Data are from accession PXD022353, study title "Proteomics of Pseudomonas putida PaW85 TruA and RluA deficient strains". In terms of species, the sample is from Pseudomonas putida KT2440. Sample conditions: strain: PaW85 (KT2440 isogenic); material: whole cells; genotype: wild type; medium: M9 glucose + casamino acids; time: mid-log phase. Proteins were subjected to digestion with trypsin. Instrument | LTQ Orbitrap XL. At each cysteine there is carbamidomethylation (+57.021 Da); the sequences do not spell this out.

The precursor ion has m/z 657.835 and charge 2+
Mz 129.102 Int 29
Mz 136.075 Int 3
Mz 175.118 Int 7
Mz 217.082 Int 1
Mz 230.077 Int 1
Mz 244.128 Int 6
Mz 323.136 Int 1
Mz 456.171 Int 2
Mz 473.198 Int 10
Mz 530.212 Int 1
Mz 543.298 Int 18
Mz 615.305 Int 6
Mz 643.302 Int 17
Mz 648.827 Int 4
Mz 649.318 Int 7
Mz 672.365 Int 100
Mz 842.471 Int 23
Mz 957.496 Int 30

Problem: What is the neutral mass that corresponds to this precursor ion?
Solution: 1313.655 Da [(m/z − 1.00728) × 2].

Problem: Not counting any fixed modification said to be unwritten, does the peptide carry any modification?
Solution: No, there is none to report.

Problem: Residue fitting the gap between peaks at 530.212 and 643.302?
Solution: The match is leucine or isoleucine (L/I): gap 113.090, residue mass 113.084.

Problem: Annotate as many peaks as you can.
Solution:
y1: 175.118
b2: 230.077
int(DK): 244.128
b4-NH3: 456.171
b4: 473.198
b5: 530.212
y10^2: 543.298
a6: 615.305
b6: 643.302
p-H2O^2: 648.827
p-NH3^2: 649.318
y6: 672.365
y8: 842.471
y9: 957.496

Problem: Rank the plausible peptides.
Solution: {"NDKDGIPATVER": "99%"}

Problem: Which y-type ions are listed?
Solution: y1, y6, y8, y9 and y10.